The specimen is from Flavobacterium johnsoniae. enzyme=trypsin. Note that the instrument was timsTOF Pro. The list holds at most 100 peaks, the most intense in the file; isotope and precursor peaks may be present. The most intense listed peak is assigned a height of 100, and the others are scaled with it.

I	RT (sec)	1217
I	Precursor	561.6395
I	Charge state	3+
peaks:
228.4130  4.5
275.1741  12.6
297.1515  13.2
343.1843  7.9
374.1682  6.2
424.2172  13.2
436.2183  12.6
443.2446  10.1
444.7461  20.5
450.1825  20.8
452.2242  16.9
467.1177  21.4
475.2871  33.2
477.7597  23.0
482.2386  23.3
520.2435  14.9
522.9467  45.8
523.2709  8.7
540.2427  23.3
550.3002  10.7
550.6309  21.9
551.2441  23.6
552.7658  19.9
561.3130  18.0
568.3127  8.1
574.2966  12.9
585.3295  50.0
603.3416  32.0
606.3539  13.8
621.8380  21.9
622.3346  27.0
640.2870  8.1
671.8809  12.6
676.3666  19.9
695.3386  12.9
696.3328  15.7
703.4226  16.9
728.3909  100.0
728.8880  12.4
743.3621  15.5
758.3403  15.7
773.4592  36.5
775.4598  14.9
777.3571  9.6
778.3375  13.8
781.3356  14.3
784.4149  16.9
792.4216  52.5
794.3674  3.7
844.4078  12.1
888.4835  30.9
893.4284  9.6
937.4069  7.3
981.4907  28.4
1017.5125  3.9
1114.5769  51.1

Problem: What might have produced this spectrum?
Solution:
- VQNVKPEN[Deamidated]AVQTVGAK (0.99)

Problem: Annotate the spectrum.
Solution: 275.1741 y3, 475.2871 y5, 603.3416 y6, 773.4592 y8, 888.4835 y9, 444.7461 y9++, 1017.5125 y10, 1114.5769 y11, 621.8380 y12++, 728.3909 y14++, 792.4216 y15++, 981.4907 b9, 585.3295 y6-H2O, 424.2172 b4-NH3, 893.4284 b8-NH3, 482.2386 b9-H2O++, 622.3346 y12++ iso1, 728.8880 y14++ iso1

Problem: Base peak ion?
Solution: The peak at m/z 728.3909 is assigned to y14++, which represents the last 14 residues (NVKPENAVQTVGAK), charge 2+.

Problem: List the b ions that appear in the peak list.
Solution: b9.

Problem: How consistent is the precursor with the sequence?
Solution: A theoretical m/z of 561.6406 puts the error at -1.9 ppm.